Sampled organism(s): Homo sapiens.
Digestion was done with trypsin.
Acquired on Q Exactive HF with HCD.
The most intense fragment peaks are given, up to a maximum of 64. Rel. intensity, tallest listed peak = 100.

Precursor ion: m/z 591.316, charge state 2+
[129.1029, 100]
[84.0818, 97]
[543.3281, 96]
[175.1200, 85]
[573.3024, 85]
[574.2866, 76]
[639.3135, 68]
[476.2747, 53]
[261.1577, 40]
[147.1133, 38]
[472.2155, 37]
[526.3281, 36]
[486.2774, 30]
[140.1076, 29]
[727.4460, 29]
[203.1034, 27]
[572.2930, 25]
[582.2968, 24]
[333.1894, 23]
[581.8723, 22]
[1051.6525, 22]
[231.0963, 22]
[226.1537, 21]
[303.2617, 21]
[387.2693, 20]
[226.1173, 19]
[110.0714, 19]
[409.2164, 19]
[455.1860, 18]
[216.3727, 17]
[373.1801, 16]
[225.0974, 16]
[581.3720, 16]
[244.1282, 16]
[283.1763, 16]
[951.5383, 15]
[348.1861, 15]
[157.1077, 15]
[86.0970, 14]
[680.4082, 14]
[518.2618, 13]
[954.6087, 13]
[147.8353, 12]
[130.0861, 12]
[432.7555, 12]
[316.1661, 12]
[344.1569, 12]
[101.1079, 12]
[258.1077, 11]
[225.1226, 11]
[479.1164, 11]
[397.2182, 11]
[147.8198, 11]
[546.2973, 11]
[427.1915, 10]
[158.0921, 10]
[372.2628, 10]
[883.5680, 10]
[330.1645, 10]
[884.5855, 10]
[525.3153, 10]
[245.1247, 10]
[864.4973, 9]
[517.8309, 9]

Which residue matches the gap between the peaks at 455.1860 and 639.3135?
Between the peaks lies a gap of 184.1275, matching lysine (K) with propionylation, for which the residue mass is 184.1212.

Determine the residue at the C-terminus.
The residue is lysine (K).

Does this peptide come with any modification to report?
Yes. Modification list: propionylation on K5.

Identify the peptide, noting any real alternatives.
TESHK(+56.03)PGKNK - strong, 90%

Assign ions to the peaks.
y1 147.1133; y2 261.1577; y5 543.3281; y6 727.4460; y7 864.4973; y7++ 432.7555; y8 951.5383; y8++ 476.2747; b2 231.0963; b4 455.1860; b5 639.3135; b9++ 518.2618; y1-H2O 129.1029; y1-NH3 130.0861; y2-NH3 244.1282; a2 203.1034; a4 427.1915; int PGK 283.1763; int PGKN 397.2182; int SHK(+56.03) 409.2164; immonium K-NH3 84.0818; immonium K 101.1079; immonium H 110.0714

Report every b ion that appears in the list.
b2, b4, b5 and b9.

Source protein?
Histone H2A type 2-B (H2AC21, Q8IUE6), residues 121 to 130.

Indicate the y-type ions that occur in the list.
y1, y2, y5, y6, y7 and y8.

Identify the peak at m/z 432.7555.
The identity of the m/z 432.7555 peak is y7++: the last 7 residues (HKPGKNK), charge 2+.